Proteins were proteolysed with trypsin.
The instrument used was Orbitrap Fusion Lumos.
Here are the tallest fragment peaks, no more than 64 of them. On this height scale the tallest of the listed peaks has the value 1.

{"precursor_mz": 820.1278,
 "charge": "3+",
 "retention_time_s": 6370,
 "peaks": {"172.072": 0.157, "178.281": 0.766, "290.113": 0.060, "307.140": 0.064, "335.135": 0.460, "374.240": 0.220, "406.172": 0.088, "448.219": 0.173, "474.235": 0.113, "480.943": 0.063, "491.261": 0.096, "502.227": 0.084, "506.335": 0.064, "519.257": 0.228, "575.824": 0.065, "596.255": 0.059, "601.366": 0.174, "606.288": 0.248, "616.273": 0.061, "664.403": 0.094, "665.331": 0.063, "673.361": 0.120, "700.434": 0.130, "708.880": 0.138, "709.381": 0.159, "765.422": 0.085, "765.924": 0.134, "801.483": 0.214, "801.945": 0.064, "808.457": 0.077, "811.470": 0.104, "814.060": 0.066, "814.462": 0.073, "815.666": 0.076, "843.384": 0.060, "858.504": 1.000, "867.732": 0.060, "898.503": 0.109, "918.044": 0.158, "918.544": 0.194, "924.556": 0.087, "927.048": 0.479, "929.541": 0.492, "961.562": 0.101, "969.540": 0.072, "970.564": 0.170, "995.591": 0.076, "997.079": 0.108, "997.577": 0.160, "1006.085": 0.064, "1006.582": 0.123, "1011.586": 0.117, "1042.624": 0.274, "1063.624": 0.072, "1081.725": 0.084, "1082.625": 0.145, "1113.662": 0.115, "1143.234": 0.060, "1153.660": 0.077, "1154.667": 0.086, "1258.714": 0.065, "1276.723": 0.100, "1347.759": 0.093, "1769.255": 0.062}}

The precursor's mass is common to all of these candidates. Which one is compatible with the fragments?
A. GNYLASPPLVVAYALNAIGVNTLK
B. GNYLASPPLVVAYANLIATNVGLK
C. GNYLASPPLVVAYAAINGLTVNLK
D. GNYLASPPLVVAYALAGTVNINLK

D, GNYLASPPLVVAYALAGTVNINLK. The matched b and y ions number 13 for A, 12 for B, 14 for C and 18 for D.

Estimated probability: 99%
Explained peaks: 172.072 b2 | 307.140 a3 | 335.135 b3 | 374.240 y3 | 448.219 b4 | 491.261 a5 | 502.227 b5-NH3 | 506.335 internal-PPLVV | 519.257 b5 | 601.366 y5 | 606.288 b6 | 700.434 y6 | 801.483 y7 | 858.504 y8 | 918.044 y18-H2O²⁺ | 918.544 y18-H2O²⁺ M+1 | 927.048 y18²⁺ | 929.541 y9 | 961.562 y19-H2O²⁺ | 970.564 y19²⁺ | 997.079 y20-H2O²⁺ | 997.577 y20-NH3²⁺ | 1006.085 y20²⁺ | 1006.582 y20²⁺ M+1 | 1042.624 y10 | 1113.662 y11 | 1258.714 y12-H2O | 1276.723 y12 | 1347.759 y13